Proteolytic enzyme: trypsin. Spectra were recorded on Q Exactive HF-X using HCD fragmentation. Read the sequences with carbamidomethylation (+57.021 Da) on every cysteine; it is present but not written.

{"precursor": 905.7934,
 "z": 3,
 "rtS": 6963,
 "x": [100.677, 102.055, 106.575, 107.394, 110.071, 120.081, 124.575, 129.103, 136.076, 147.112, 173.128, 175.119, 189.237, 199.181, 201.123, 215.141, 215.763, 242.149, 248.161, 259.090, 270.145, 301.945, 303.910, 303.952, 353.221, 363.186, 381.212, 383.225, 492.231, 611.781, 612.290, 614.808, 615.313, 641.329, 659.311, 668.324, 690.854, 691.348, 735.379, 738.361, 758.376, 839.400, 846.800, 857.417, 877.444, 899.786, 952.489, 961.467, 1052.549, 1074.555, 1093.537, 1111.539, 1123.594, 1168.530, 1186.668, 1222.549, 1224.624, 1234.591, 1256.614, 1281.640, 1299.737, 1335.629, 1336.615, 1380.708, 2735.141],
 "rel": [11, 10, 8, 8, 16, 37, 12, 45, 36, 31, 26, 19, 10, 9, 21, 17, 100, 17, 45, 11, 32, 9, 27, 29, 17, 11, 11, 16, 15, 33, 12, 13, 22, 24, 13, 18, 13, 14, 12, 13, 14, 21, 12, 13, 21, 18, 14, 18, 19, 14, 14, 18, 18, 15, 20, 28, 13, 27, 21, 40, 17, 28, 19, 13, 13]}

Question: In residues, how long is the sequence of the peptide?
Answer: It has 23 residues.

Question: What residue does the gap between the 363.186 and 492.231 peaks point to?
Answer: The step is 129.045; glutamate (E) has residue mass 129.043 and matches it.

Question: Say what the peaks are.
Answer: 129.103 (y1-H2O), 248.161 (y2), 1281.640 (y11), 120.081 (imm. F), 611.781 (b10 2+), 147.112 (y1), 1335.629 (b11), 1222.549 (b10), 1234.591 (b21 2+), 641.329 (y11 2+), 668.324 (b11 2+), 1111.539 (y9), 899.786 (p-H2O 3+), 492.231 (y4), 738.361 (y6), 659.311 (b11-H2O 2+), 1380.708 (y12), 1224.624 (y10), 690.854 (y12 2+), 363.186 (y3), 102.055 (imm. E)

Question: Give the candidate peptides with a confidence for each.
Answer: FRSETITEEELVGLMNKFVEDTK
ID confidence: 99%

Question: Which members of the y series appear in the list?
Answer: y1, y2, y3, y4, y6, y9, y10, y11 and y12.